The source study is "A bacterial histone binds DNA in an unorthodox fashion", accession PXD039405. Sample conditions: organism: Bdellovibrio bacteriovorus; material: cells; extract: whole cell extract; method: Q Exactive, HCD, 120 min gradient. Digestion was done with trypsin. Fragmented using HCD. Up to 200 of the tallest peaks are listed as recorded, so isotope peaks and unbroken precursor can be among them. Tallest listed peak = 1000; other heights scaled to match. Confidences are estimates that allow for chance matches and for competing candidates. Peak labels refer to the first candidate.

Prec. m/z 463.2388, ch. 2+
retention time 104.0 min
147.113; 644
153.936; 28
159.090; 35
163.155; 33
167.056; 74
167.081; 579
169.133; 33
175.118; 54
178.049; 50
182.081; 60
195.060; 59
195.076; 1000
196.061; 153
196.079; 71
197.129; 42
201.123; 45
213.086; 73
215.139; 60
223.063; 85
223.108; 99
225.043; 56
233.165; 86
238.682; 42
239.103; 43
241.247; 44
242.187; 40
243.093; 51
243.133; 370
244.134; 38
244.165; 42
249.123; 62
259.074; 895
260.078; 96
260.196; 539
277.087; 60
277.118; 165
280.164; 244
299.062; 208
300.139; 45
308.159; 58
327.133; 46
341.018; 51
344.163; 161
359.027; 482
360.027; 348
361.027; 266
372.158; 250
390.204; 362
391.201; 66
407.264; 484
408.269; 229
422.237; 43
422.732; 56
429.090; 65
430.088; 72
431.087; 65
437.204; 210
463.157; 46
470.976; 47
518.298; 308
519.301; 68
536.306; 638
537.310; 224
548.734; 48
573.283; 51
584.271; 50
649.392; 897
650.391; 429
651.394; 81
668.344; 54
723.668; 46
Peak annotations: 147.113 [y1]; 260.196 [y2]; 407.264 [y3]; 536.306 [y4]; 649.392 [y5]; 277.087 [b2]; 242.187 [y2-H2O]; 518.298 [y4-H2O]; 390.204 [y6-NH3²⁺]; 213.086 [b2-CH4SO]; 259.074 [b2-H2O]; 372.158 [b3-H2O]; 215.139 [internal IE-CO]; 243.133 [internal IE]; 249.123 [internal EF-CO]; 277.118 [internal EF]; 244.134 [internal IE+i]; 260.078 [b2-H2O+i]; 408.269 [y3+i]; 519.301 [y4-H2O+i]; 537.310 [y4+i]; 650.391 [y5+i]; 651.394 [y5+2i]
Best hit: EM(+15.99)IEFLK
Match probability: 0.99
Runners-up: none in contention
Mods: oxidation on M2 | Formula: C42H68N8O13S | Theoretical neutral mass: 924.4627 Da | Error: +0.4 ppm | Explained intensity: 55% | Cleavages seen: 5 of 6 | Protein's organism: Bdellovibrio bacteriovorus